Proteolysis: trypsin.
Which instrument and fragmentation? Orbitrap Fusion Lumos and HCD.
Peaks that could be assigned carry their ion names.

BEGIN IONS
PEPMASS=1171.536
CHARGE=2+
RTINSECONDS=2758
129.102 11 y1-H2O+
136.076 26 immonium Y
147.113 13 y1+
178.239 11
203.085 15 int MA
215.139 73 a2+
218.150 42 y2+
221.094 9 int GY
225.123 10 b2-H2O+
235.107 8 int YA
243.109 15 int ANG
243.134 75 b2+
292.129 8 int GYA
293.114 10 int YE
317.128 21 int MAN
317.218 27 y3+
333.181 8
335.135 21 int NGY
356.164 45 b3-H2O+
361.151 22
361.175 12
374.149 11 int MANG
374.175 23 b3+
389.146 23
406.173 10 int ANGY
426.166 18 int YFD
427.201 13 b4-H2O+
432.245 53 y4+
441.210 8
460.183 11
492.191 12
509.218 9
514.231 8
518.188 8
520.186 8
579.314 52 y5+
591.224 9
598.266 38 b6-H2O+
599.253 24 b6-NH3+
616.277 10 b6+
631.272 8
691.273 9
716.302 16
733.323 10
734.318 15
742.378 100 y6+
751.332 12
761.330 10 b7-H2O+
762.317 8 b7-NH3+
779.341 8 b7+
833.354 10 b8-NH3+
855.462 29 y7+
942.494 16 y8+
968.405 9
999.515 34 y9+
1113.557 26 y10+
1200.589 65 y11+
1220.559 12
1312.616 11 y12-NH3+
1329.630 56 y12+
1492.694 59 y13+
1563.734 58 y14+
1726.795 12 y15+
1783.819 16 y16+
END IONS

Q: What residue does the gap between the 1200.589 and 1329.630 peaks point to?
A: They sit 129.041 apart, and that matches glutamate (E) (residue mass 129.043).

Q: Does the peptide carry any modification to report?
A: None.

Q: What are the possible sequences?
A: EIMANGYAYESNGSIYFDVAK (very high)

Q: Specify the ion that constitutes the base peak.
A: The ion at m/z 742.378 is y6+, corresponding to the last 6 residues (YFDVAK), charge 1+.

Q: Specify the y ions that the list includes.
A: y1, y2, y3, y4, y5, y6, y7, y8, y9, y10, y11, y12, y13, y14, y15 and y16.

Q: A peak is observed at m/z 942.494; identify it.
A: The peak at m/z 942.494 belongs to y8+, i.e. the last 8 residues (SIYFDVAK), charge 1+.